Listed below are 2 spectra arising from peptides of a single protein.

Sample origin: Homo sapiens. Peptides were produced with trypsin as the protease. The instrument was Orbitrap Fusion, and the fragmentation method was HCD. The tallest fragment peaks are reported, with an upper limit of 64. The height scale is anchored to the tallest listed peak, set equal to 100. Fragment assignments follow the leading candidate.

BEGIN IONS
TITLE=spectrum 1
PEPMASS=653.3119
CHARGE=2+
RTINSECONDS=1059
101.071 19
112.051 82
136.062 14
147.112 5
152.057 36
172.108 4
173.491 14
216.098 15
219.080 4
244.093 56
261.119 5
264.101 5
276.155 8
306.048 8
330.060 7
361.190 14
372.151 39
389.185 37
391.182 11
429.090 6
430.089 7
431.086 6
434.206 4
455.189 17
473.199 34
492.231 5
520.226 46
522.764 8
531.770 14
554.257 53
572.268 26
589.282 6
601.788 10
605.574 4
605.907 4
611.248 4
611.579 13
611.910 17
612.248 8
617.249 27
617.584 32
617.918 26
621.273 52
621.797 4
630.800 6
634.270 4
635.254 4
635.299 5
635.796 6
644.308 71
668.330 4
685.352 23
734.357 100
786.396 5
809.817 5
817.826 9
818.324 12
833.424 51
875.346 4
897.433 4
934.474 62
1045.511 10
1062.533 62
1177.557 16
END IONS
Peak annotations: {"147.112": "y1 +K", "276.155": "y2 +E", "391.182": "y3 +D", "520.226": "y4 +E", "621.273": "y5 +T", "734.357": "y6 +L", "833.424": "y7 +V", "934.474": "y8 +T", "1062.533": "y9 +Q", "531.770": "y9^2", "1177.557": "y10 +D", "589.282": "y10^2", "244.093": "b2 +(cam)-AD", "372.151": "b3 +Q", "473.199": "b4 +T", "572.268": "b5 +V", "685.352": "b6 +L", "786.396": "b7 +T", "1045.511": "y9-NH3", "522.764": "y9-H2O^2", "455.189": "b4-H2O", "554.257": "b5-H2O", "668.330": "b6-NH3", "897.433": "b8-H2O", "101.071": "a1", "216.098": "a2", "644.308": "precursor-H2O^2"}
Potential peptides: {"(cam)-ADQTVLTEDEK": "90%"}

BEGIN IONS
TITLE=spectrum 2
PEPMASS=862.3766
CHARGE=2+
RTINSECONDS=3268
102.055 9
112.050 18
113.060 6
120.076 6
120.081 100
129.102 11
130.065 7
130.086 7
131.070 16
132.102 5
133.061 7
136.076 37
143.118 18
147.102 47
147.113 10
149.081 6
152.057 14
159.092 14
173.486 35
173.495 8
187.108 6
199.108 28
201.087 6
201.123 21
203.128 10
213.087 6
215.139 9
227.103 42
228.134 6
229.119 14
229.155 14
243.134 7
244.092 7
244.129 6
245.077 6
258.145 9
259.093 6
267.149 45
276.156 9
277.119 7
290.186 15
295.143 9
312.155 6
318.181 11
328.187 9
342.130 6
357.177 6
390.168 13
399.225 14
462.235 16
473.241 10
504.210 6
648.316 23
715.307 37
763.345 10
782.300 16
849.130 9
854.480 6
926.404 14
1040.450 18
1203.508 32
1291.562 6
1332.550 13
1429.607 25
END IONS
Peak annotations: {"147.113": "y1 +K", "276.156": "y2 +E", "462.235": "y3 +W", "648.316": "y4 +W", "763.345": "y5 +D", "926.404": "y6 +Y", "1040.450": "y7 +N", "1203.508": "y8 +Y", "1332.550": "y9 +E", "1429.607": "y10 +P", "715.307": "y10^2", "295.143": "b2 +FF", "129.102": "y1-H2O", "130.086": "y1-NH3", "258.145": "y2-H2O", "267.149": "a2", "199.108": "internal PE-CO", "227.103": "internal PE", "390.168": "internal PEY", "504.210": "internal PEYN", "782.300": "internal PEYNYD", "102.055": "immonium E", "120.081": "immonium F", "136.076": "immonium Y", "159.092": "immonium W"}
Potential peptides: {"FFPEYNYDWWEK": "99%"}

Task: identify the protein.
Secretogranin-1 (CHGB, P05060).

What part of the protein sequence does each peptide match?
FFPEYNYDWWEK (562-573), ADQTVLTEDEK (643-653).

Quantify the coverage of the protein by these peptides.
Coverage: 23 of 677 residues, 3%.